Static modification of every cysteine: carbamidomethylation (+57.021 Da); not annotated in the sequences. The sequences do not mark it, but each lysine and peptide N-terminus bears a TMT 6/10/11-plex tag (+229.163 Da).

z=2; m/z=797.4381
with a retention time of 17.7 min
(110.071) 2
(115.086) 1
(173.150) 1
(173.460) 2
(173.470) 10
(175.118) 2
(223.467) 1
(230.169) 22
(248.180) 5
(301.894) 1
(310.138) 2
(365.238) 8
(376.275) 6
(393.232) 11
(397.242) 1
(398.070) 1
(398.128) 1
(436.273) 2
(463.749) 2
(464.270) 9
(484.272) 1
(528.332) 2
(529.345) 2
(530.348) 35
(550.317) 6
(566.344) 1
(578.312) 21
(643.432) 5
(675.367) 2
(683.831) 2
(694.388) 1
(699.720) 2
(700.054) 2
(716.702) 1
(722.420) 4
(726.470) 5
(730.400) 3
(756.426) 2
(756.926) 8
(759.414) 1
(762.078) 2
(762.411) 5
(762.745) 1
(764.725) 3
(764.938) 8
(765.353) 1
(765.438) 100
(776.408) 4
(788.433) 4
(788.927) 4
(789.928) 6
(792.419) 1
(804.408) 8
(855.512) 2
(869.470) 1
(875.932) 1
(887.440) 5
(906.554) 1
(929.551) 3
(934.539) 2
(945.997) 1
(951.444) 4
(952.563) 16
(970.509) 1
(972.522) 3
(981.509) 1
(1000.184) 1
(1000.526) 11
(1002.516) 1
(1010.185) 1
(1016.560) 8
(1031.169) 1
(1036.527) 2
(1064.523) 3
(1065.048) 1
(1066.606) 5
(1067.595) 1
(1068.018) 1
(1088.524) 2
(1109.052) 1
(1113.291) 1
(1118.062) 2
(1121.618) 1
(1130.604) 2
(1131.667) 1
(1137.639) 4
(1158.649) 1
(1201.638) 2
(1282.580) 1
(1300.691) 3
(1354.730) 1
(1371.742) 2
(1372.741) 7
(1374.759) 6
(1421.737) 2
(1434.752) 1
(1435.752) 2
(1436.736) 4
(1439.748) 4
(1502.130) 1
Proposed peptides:
- YANPEM[Oxidation]LPGK - very strong
Modifications: oxidation on M6 | Chemical formula: C66[13C]8H118N14[15N]2O20S | Theoretical neutral mass: 1592.8638 Da | Bonds covered: 8 of 9 | Neutral mass: 1592.862 Da
Annotated peaks:
230.17 → tag ion
365.24 → a(1)
376.28 → y(1)
393.23 → b(1)
436.27 → a(2)
464.27 → b(2)
530.35 → y(3)
550.32 → a(3)
578.31 → b(3)
643.43 → y(4)
675.37 → b(4)
726.47 → y(5)-CH4SO
765.44 → precursor-CH4SO++
776.41 → a(5)
788.43 → precursor-H2O++
788.93 → precursor-NH3++
804.41 → b(5)
855.51 → y(6)-CH4SO
887.44 → b(6)-CH4SO
951.44 → b(6)
952.56 → y(7)-CH4SO
1000.53 → b(7)-CH4SO
1016.56 → y(7)
1036.53 → a(7)
1064.52 → b(7)
1066.61 → y(8)-CH4SO
1130.60 → y(8)
1137.64 → y(9)-CH4SO
1201.64 → y(9)

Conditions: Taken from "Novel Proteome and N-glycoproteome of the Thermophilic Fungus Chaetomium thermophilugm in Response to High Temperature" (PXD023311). Source species: Thermochaetoides thermophila. The sample: strain: CGMCC 3.17990; material: mycelium; medium: CCM medium; time: 3 days growth; temperature: 30, 50 and 55 °C mixed in one TMT set; fraction: 7. The enzyme used for digestion was trypsin. Instrument: Q Exactive Plus; fragmentation: HCD.